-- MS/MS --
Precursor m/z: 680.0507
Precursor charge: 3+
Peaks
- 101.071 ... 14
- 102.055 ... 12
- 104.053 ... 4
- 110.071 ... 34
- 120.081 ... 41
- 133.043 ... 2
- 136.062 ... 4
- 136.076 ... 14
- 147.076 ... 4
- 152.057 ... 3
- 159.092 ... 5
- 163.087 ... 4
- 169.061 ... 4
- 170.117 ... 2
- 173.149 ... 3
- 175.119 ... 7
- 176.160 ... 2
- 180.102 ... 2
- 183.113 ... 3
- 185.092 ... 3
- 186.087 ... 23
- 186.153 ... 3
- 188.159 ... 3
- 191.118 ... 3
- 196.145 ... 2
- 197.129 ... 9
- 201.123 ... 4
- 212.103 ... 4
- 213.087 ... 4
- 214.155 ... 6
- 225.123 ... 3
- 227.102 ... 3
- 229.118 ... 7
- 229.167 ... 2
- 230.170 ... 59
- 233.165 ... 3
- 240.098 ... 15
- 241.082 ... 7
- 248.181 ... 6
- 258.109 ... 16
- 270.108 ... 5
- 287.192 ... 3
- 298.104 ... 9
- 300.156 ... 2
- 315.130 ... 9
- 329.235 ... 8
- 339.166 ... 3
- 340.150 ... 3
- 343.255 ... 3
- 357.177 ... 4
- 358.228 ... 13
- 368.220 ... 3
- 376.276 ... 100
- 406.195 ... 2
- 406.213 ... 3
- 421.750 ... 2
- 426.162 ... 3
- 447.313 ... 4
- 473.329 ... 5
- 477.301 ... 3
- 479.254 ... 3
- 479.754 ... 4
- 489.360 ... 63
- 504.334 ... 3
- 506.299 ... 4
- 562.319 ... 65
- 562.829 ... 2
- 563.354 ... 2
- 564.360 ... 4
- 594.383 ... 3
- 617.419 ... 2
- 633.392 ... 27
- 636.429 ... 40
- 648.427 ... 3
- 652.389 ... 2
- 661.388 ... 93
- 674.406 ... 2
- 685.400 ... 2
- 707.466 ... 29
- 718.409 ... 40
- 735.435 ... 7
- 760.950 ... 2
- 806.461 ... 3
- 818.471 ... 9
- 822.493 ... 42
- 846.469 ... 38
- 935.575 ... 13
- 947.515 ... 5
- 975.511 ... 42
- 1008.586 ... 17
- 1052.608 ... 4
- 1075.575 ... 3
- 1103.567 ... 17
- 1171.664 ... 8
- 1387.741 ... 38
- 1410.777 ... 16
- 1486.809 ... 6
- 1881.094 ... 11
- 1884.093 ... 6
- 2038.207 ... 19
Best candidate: [TMT6plex]-GAFGVGQEQIDAFLK[TMT6plex] (confidence 99%)
Elemental formula: C88[13C]8H150N20[15N]2O26 | Precursor mass error: +0.1 ppm | Matched intensity: 69% | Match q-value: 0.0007 | Protein: CCR4-NOT transcription complex subunit 1 (CNOT1, A5YKK6) | Protein positions: 194-208 | Organism: Homo sapiens | Observed mass: 2037.130 Da | Order not fixed by the main ion series: F3-G4
Fragment ions:
| m/z | ion |
|---|---|
| 101.07 | Imm-Q |
| 102.06 | Imm-E |
| 120.08 | Imm-F |
| 186.09 | int(GQ) |
| 201.12 | int(ID-CO) |
| 229.12 | int(ID) |
| 230.17 | intact tag |
| 240.10 | int(QE-H2O) |
| 258.11 | int(QE) |
| 287.19 | b1 |
| 300.16 | int(IDA) |
| 315.13 | int(GQE) |
| 357.18 | int(QID) |
| 358.23 | b2 |
| 376.28 | y1 |
| 477.30 | a3 |
| 489.36 | y2 |
| 562.32 | b4 |
| 633.39 | a5 |
| 636.43 | y3 |
| 661.39 | b5 |
| 707.47 | y4 |
| 718.41 | b6 |
| 818.47 | a7 |
| 822.49 | y5 |
| 846.47 | b7 |
| 935.58 | y6 |
| 947.52 | a8 |
| 975.51 | b8 |
| 1075.58 | a9 |
| 1103.57 | b9 |

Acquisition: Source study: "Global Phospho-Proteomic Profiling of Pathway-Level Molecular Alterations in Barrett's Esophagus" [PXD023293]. The sample was sourced from Homo sapiens. The sample: material: esophageal biopsy; multiplexed: Barrett's esophagus, paired adjacent normal and non-Barrett's control biopsies. Proteolysis was carried out with trypsin. Spectra were acquired on Q Exactive HF-X. Fragments with a clear isotope pattern were recalculated as singly charged ions.